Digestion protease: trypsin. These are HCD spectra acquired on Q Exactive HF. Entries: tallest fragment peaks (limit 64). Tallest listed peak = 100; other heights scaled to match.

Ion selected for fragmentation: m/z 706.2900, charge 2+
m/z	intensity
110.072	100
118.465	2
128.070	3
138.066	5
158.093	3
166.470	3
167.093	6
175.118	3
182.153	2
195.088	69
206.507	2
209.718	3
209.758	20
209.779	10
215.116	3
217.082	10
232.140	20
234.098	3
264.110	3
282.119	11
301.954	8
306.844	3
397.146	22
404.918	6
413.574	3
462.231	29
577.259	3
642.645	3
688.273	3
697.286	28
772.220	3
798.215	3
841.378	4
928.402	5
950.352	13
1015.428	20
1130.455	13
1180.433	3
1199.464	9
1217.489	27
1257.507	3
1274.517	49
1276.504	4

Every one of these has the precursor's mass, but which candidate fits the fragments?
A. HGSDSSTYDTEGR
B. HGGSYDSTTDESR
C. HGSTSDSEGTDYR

A, sequence HGSDSSTYDTEGR. b and y ions matched in the spectrum: 15 for A, 4 for B and 6 for C.

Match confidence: high, 99%
Fragment assignments:
- 175.12: y1
- 232.14: y2
- 462.23: y4
- 577.26: y5
- 841.38: y7
- 928.40: y8
- 1015.43: y9
- 1130.46: y10
- 1217.49: y11
- 1274.52: y12
- 195.09: b2
- 282.12: b3
- 397.15: b4
- 950.35: b9
- 1180.43: b11
- 158.09: y1-NH3
- 215.12: y2-NH3
- 1199.46: y11-H2O
- 1257.51: y12-NH3
- 264.11: b3-H2O
- 167.09: a2
- 697.29: parent-H2O 2+
- 217.08: internal-DT
- 110.07: Imm-H